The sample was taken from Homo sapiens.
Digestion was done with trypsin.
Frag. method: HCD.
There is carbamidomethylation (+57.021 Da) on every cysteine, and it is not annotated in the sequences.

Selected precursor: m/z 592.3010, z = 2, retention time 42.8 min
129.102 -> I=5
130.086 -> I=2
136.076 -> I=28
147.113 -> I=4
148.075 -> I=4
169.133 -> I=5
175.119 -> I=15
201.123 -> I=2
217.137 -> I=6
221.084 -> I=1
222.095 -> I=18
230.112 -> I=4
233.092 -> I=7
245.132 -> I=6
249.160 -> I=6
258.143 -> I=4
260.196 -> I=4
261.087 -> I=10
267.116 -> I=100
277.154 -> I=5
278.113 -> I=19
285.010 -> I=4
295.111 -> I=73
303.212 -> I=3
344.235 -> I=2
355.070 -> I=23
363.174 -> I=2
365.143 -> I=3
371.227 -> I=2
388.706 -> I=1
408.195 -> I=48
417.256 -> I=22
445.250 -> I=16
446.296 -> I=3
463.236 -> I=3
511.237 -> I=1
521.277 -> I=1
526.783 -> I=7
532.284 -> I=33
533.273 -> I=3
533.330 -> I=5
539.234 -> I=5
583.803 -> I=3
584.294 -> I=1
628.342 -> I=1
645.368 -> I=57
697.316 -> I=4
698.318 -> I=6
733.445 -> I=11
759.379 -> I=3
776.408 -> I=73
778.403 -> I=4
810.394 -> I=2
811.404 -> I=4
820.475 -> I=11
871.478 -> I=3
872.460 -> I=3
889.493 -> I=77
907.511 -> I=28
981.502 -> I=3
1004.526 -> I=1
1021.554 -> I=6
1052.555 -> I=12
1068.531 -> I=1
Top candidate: MYLMLDNKR (very high)
Modified residues: none
Calculated mass: 1182.5889 Da
Explained intensity: 73%
Protein: Signal transducer and activator of transcription 1-alpha/beta (STAT1, P42224)
Position in protein: 202-210
Measured neutral mass: 1182.587 Da
Order taken from the database: none
Peak labels: {"136.076": "imm Y", "175.119": "y1", "217.137": "internal LM-28", "245.132": "internal LM", "249.160": "internal YL-28", "267.116": "a2", "277.154": "internal YL", "295.111": "b2", "303.212": "y2", "388.706": "y6^2+", "408.195": "b3", "417.256": "y3", "445.250": "y7^2+", "511.237": "a4", "521.277": "internal YLML", "526.783": "y8^2+", "532.284": "y4", "539.234": "b4", "628.342": "y5-17", "645.368": "y5", "759.379": "y6-17", "776.408": "y6", "871.478": "y7-18", "872.460": "y7-17", "889.493": "y7", "1052.555": "y8"}